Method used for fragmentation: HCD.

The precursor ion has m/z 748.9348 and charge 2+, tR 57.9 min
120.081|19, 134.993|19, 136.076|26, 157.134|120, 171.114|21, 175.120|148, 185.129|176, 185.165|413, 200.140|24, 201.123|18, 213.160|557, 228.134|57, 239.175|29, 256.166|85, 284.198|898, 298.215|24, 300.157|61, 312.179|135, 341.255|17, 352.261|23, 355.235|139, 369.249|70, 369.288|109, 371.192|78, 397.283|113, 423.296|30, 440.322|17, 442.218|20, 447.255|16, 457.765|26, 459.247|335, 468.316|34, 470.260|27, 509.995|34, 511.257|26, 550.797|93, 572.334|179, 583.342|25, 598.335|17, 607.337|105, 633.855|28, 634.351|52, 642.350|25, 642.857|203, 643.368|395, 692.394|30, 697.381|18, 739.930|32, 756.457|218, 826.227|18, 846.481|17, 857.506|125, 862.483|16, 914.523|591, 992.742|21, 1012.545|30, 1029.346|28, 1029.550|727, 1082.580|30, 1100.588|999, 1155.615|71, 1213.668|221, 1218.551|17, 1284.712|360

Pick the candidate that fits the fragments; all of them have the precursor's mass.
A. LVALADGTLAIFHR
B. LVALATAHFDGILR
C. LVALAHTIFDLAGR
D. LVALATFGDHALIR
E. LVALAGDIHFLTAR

Option A: LVALADGTLAIFHR.

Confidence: secure, 99%
Assigned peaks: 120.081 -> Imm-F | 157.134 -> int AL-CO | 171.114 -> int VA | 175.120 -> y1 | 185.129 -> int AL | 185.165 -> a2 | 213.160 -> b2 | 256.166 -> int ALA | 284.198 -> b3 | 298.215 -> int LAI | 300.157 -> int LAD | 312.179 -> y2 | 355.235 -> int VALA | 369.288 -> a4 | 371.192 -> int ALAD | 397.283 -> b4 | 440.322 -> a5 | 442.218 -> y3-NH3 | 457.765 -> y8++ | 459.247 -> y3 | 468.316 -> b5 | 550.797 -> y10++ | 572.334 -> y4 | 583.342 -> b6 | 598.335 -> y11-H2O++ | 607.337 -> y11++ | 633.855 -> y12-H2O++ | 634.351 -> y12-NH3++ | 642.857 -> y12++ | 643.368 -> y5 | 692.394 -> y13++ | 739.930 -> precursor-H2O++ | 756.457 -> y6 | 857.506 -> y7 | 914.523 -> y8 | 1029.550 -> y9 | 1082.580 -> y10-H2O | 1100.588 -> y10 | 1213.668 -> y11 | 1284.712 -> y12